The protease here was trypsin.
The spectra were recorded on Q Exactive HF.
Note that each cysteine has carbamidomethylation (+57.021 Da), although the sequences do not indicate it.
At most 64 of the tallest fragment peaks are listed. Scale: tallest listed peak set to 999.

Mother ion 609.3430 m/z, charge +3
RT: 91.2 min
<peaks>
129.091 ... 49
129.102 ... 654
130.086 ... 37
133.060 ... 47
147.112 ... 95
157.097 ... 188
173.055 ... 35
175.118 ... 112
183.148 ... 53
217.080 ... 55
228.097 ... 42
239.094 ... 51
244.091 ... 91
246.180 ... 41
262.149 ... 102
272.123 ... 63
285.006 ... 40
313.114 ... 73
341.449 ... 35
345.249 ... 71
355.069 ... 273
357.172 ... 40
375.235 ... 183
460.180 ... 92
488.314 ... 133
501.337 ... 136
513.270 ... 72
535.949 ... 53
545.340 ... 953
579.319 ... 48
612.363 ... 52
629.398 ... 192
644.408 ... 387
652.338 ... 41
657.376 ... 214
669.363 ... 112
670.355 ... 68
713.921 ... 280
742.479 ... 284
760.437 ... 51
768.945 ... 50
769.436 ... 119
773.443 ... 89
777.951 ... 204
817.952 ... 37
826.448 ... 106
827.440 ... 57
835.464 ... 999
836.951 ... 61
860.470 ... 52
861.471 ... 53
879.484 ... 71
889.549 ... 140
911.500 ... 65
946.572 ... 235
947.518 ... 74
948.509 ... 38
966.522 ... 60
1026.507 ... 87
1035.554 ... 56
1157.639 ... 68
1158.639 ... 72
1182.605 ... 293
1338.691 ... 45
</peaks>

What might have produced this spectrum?
GVDQIRPLSSEVGILSR
Probability: 99%
Alternative assignments: none in contention

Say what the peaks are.
129.10 a(2)
157.10 b(2)
175.12 y(1)
217.08 int. SE
244.09 int. DQ
262.15 y(2)
272.12 b(3)
357.17 int. DQI
375.24 y(3)
488.31 y(4)
513.27 b(5)
545.34 y(5)
579.32 y(11) 2+
644.41 y(6)
652.34 b(6)-NH3
657.38 y(12) 2+
669.36 b(6)
713.92 y(13) 2+
768.95 y(14)-H2O 2+
769.44 y(14)-NH3 2+
773.44 y(7)
777.95 y(14) 2+
817.95 b(16)-NH3 2+
826.45 b(16) 2+
835.46 y(15) 2+
860.47 y(8)
861.47 y(8) isotope
879.48 b(8)
947.52 y(9)
948.51 b(9)-H2O
966.52 b(9)
1035.55 b(10)-H2O
1157.64 y(11)
1158.64 y(11) isotope
1182.61 b(11)
1338.69 b(13)

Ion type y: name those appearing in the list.
y1, y2, y3, y4, y5, y6, y7, y8, y9, y11, y12, y13, y14 and y15.